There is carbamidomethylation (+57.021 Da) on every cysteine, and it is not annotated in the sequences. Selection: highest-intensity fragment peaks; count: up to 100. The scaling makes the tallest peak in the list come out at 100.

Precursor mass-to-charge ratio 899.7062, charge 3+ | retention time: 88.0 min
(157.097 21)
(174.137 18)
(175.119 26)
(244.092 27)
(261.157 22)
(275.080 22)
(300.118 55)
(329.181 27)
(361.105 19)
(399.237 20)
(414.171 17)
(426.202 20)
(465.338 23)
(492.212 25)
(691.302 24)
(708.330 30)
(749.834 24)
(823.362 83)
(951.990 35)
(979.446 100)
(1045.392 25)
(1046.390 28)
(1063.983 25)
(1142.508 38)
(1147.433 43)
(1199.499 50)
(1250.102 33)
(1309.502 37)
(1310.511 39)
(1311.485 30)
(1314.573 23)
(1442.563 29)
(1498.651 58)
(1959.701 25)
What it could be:
1. ETCNPSDTFFPSDGYGVDQTSMNK [0.90]
Modified residues: only the fixed ones
Elemental formula: C113H165N29O44S2
Mass error: -1.4 ppm
Matched intensity: 41%
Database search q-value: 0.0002
Protein: Oxygen-regulated protein 1 (RP1, P56715)
Taxon: Homo sapiens
Peak annotations: 261.157 = y2, 300.118 = PSD internal, 691.302 = y6-NH3, 708.330 = y6, 749.834 = y14²⁺, 823.362 = y7, 979.446 = y9, 1142.508 = y10, 1314.573 = y12, 1498.651 = y14

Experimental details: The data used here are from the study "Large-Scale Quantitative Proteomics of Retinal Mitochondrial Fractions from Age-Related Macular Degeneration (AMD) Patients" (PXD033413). Sample source (organism): Homo sapiens. Sample details: material: retinal pigment epithelium, organelle-enriched fraction; clinical group: early AMD (Minnesota Grading System stage 2). Proteins were cut into peptides with trypsin. Recorded on Orbitrap Fusion Lumos.